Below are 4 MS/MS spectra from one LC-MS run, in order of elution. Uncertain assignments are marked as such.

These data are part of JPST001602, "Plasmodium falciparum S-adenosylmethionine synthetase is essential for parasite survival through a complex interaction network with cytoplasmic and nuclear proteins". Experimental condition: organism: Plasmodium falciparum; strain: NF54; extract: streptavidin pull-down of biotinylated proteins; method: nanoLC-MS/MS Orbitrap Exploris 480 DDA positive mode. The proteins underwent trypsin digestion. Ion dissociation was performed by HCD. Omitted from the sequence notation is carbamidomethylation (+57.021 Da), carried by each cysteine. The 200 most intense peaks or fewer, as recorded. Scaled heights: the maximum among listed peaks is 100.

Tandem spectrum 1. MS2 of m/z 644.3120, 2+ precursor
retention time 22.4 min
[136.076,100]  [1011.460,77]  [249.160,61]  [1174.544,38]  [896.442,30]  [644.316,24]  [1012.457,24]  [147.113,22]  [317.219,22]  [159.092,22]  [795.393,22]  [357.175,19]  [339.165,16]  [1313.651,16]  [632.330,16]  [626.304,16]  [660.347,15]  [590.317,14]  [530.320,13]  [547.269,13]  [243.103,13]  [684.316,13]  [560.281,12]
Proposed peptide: IYDTYGEEGLK (0.99)
Mods: none | Formula: C58H86N12O21 | Order taken from the database: G6-E8, G9-L10
Fragment annotation: y(1) (147.113) | y(3) (317.219) | y(6) (632.330) | y(7) (795.393) | y(8) (896.442) | y(9) (1011.460) | y(10) (1174.544) | a(2) (249.160) | precursor(2+) (644.316) | immonium Y (136.076) | y(9) isotope (1012.457)

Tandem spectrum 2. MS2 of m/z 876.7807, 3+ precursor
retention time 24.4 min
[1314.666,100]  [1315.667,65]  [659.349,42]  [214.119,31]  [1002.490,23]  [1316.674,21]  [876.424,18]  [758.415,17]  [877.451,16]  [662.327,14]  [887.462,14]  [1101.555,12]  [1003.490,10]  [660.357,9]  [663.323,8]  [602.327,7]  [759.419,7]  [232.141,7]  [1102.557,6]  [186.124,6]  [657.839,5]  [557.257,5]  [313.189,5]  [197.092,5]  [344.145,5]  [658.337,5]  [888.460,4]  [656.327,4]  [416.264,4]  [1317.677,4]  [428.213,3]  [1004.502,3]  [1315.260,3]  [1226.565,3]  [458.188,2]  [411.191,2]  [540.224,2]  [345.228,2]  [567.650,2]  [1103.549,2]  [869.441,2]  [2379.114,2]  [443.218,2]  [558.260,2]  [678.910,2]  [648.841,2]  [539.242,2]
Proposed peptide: NVTQNIQSTQLSSNINTNYVPHR (0.60); else something unlisted (0.40)
Fragment annotation: y(11)(2+) (657.839) | b(2) (214.119) | b(4) (443.218) | b(5) (557.257) | b(12) (1314.666) | y(7)-NH3 (869.441) | b(2)-NH3 (197.092) | a(2) (186.124) | b(5) isotope (558.260) | y(11)(2+) isotope (658.337) | b(12) isotope (1315.667) | b(12) 2nd isotope (1316.674) | b(12) 3rd isotope (1317.677)

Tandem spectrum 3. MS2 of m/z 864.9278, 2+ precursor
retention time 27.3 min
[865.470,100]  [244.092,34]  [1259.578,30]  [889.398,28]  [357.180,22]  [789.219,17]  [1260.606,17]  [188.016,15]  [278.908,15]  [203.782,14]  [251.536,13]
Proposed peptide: ENIIEQLNEQQNEK (0.90)
Mods: none | Formula: C71H117N21O29 | Order taken from the database: E1-N2, E5-L7, N8-K14
Fragment annotation: y(7) (889.398) | y(10) (1259.578) | b(2) (244.092) | b(3) (357.180)

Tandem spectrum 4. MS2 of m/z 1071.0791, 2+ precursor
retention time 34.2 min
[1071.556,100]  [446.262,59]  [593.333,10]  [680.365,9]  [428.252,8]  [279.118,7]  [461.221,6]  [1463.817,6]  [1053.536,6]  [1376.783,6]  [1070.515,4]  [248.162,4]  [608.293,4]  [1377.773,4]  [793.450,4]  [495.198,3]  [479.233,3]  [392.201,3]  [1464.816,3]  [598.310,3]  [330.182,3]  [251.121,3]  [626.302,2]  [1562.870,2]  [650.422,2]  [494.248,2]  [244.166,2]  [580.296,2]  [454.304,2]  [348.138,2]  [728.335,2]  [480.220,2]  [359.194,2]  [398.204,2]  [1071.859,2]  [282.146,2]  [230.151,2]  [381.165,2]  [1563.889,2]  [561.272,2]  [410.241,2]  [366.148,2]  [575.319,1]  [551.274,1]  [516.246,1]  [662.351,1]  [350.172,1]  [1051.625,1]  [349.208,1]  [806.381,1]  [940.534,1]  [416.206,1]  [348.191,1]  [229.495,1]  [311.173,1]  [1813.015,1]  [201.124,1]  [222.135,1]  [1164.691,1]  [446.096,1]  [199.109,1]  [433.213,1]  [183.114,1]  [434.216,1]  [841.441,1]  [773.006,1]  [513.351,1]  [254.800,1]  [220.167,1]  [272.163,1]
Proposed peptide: VTQSYVSPDISVTNPVPIPK (0.90)
Mods: none | Formula: C97H157N23O31 | Order taken from the database: V1-T2, Q3-Y5, P8-D9, S11-N14, P15-V16, P17-I18, P19-K20
Fragment annotation: y(2) (244.166) | y(4) (454.304) | y(6) (650.422) | y(10) (1051.625) | y(11) (1164.691) | y(13) (1376.783) | y(14) (1463.817) | y(15) (1562.870) | b(2) (201.124) | b(2)-H2O (183.114) | b(3)-H2O (311.173) | b(4)-H2O (398.204) | b(5)-H2O (561.272) | y(14) isotope (1464.816)